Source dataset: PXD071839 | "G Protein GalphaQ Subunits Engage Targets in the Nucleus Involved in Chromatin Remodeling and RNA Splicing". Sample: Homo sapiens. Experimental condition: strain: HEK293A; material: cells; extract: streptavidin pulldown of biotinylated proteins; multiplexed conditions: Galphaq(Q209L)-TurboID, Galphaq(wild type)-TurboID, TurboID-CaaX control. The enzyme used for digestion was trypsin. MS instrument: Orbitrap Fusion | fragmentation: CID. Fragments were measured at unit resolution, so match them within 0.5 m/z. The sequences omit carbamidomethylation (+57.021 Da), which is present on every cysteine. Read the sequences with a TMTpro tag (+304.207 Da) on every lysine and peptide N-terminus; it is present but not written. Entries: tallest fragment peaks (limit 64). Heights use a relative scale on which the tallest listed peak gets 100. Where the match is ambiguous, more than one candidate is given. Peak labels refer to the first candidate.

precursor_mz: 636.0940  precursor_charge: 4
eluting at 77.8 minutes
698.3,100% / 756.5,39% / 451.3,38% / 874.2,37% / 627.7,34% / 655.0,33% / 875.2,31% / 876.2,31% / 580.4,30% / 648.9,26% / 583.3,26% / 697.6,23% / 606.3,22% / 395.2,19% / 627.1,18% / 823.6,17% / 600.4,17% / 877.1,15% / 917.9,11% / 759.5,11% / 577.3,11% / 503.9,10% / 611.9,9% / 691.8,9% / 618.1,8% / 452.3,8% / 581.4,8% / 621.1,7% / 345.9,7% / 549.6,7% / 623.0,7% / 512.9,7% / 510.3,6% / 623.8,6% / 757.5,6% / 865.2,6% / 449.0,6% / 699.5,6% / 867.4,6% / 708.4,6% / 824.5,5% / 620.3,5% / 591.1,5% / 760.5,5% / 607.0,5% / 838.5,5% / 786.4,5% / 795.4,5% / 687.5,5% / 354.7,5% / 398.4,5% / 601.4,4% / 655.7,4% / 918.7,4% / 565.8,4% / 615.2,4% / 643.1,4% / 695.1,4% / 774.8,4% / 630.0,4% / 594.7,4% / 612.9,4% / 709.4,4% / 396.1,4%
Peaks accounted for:
y1: 451.3
y2: 580.4
y3: 708.4
y4: 795.4
b6 2+: 503.9
b12 2+: 823.6
b13 2+: 874.2
b13 3+: 583.3
b14 2+: 917.9
b15 3+: 655.0
y7 2+ or b13-H2O 3+: 577.3
y9 2+ or b16-H2O 3+: 691.8
b11 2+ or y11-H2O 2+: 759.5
y1 isotope: 452.3
y2 isotope: 581.4
Candidates:
- HSIQHVPGDIEQTSQEK [99%]
Elemental formula: C97[13C]14H179N27[15N]4O36
Calculated monoisotopic mass: 2540.3480 Da
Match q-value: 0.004
Species: Homo sapiens
Measured neutral mass: 2540.347 Da
Order not fixed by the main ion series: H1-V6, P7-Q12